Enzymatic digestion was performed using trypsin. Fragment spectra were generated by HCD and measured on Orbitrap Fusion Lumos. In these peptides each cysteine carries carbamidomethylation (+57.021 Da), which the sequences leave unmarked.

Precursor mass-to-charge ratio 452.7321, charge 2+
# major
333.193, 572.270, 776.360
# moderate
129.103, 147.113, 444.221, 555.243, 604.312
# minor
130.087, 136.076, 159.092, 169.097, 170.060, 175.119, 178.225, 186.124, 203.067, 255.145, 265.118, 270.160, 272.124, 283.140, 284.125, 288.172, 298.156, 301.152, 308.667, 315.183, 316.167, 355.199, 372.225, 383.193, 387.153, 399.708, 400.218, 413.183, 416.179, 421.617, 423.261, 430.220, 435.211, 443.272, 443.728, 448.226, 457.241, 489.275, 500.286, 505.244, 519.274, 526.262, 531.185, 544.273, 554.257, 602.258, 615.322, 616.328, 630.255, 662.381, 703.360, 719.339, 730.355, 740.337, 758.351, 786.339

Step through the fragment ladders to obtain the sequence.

The precursor at m/z 452.7321, charge 2+, has a neutral mass of 903.450 Da.

y ions in order from the C-terminus, measured from water plus a proton (19.018):
y1 147.113: +128.095 = K
y2 333.193: +186.080 = W
y4 505.244: +172.051 = a gap consistent with D + G
y5 604.312: +99.068 = V
y6 719.339: +115.027 = D
y7 776.360: +57.021 = G
Whole peptide (MH+) minus the last y ion: 128.10 = K

b ladder as read from the N-terminus, with a proton (1.007) as the base:
b2 186.124: +185.117 = a gap consistent with G + K
b3 301.152: +115.028 = D
b4 400.218: +99.066 = V
b5 457.241: +57.023 = G
b6 572.270: +115.029 = D
b7 758.351: +186.081 = W
Remaining mass between the last b ion and MH+ - H2O: 128.10 = K

For the matched peptide, KGDVGDWK, the calculated mass is 903.445 Da.

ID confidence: secure
Peak assignments: 147.113 (y1), 333.193 (y2), 505.244 (y4), 604.312 (y5), 719.339 (y6), 776.360 (y7), 186.124 (b2), 301.152 (b3), 400.218 (b4), 457.241 (b5), 572.270 (b6), 758.351 (b7), 129.103 (y1-H2O), 130.087 (y1-NH3), 315.183 (y2-H2O), 316.167 (y2-NH3), 169.097 (b2-NH3), 283.140 (b3-H2O), 284.125 (b3-NH3), 383.193 (b4-NH3), 554.257 (b6-H2O), 555.243 (b6-NH3), 740.337 (b7-H2O), 372.225 (a4), 544.273 (a6), 730.355 (a7), 443.728 (p-H2O++), 444.221 (p-NH3++), 272.124 (int GDV), 159.092 (immonium W)
Apparently also in the isolation window: SDSPALCR, charge 2, m/z 453.21; its peaks: 175.119 (y1), 203.067 (b2), 387.153 (b4), 519.274 (y4), 616.328 (y5), 703.360 (y6)